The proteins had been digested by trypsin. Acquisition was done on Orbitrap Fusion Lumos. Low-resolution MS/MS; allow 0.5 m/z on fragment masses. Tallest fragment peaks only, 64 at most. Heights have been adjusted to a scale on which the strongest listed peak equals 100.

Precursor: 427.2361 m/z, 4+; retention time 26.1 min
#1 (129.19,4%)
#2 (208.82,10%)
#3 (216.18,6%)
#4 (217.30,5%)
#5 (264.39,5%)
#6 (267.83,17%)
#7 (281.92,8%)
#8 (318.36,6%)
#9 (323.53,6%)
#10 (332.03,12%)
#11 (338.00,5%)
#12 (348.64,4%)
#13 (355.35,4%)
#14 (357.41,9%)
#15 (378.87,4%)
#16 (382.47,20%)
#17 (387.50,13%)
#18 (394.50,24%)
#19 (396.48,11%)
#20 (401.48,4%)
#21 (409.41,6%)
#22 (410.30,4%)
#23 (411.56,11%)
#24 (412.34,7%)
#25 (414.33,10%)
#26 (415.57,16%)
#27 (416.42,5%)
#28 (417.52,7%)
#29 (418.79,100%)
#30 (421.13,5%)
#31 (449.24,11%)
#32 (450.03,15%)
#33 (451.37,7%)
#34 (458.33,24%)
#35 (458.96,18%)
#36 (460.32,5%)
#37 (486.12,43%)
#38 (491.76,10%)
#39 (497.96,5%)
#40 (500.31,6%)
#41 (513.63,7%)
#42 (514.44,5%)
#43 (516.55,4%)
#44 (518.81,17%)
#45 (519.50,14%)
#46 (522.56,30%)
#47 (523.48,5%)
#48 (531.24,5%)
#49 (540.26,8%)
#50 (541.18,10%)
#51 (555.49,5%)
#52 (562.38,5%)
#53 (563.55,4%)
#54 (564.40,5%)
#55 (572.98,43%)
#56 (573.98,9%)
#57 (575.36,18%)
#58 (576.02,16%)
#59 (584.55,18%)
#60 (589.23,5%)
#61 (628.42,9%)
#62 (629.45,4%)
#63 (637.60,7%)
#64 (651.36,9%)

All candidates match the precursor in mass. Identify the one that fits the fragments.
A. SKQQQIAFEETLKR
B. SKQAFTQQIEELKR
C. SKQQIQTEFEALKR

Option B: SKQAFTQQIEELKR. Matched b and y ions: 10 for A, 18 for B and 9 for C.

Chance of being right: 0.99
Ions assigned:
b2 216.18
b5++ 281.92
y9+++ 382.47
y6++ 394.50
b7++ 396.48
y7++ 458.33
b8++ 460.32
y8++ 522.56
b5 562.38
y9++ 572.98